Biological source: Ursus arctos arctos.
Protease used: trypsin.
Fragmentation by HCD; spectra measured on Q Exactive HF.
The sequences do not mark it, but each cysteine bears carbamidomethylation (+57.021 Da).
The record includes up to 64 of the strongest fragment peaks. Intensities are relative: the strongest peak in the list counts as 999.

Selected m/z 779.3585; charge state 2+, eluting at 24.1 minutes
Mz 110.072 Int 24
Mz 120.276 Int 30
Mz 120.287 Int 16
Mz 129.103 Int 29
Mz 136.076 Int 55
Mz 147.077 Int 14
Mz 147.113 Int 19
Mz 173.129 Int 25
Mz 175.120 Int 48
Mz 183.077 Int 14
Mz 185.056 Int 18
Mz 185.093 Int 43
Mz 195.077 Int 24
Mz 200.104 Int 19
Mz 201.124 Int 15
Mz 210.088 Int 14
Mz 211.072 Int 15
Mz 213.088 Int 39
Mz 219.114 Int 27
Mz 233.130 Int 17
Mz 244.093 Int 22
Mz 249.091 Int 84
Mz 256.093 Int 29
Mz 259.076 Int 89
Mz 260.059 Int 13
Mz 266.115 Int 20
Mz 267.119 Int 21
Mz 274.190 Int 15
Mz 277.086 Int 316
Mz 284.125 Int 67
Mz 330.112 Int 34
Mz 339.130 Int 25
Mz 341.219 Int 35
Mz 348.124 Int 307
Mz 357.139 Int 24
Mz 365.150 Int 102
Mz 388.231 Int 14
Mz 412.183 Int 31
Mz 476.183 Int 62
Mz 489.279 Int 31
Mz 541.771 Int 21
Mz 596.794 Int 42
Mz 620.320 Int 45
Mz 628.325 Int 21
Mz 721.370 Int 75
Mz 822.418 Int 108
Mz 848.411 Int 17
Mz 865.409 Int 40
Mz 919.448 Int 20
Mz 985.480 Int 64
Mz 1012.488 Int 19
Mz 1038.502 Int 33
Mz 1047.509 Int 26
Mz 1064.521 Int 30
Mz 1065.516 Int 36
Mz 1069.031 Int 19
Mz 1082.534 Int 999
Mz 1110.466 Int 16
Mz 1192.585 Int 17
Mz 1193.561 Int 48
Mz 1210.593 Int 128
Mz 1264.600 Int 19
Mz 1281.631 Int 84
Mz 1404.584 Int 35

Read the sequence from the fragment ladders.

The precursor at m/z 779.3585, charge 2+, has a neutral mass of 1556.702 Da.

The y series is read from the C-terminus and starts from water plus a proton (19.018):
y1 175.120: +156.102 = R
y2 274.190: +99.070 = V
y3 388.231: +114.041 = N
y4 489.279: +101.048 = T
y5 620.320: +131.041 = M
y6 721.370: +101.050 = T
y7 822.418: +101.048 = T
y8 985.480: +163.062 = Y
y9 1082.534: +97.054 = P
y10 1210.593: +128.059 = Q
y11 1281.631: +71.038 = A
Remaining mass between the last y ion and MH+: 276.08 = a gap that could be E + M(+15.99)

b series, read from the N-terminus, starting from a proton (1.007):
b2 277.086: +276.079 = a gap that could be E + M(+15.99)
b3 348.124: +71.038 = A
b4 476.183: +128.059 = Q

From these steps alone: (276.079 Da)AQPYTTMTNVR.

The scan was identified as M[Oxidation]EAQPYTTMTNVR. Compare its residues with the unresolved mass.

- M[Oxidation]E: calculated 276.078, observed 276.079
Its calculated mass is 1556.696 Da, and the precursor gives 1556.702.

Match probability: 99%
Peak assignments: 1082.534 -> y9, 277.086 -> b2, 348.124 -> b3, 1210.593 -> y10, 822.418 -> y7, 259.076 -> b2-H2O, 249.091 -> a2, 1281.631 -> y11, 721.370 -> y6, 284.125 -> b3-CH4SO, 985.480 -> y8, 476.183 -> b4, 136.076 -> imm(Y), 175.120 -> y1, 1193.561 -> y10-NH3, 620.320 -> y5, 596.794 -> y10-H2O++, 213.088 -> b2-CH4SO, 1065.516 -> y9-NH3, 330.112 -> b3-H2O, 489.279 -> y4, 412.183 -> b4-CH4SO, 1064.521 -> y9-H2O, 541.771 -> y9++, 1264.600 -> y11-NH3, 200.104 -> int AQ, 1192.585 -> y10-H2O, 274.190 -> y2, 388.231 -> y3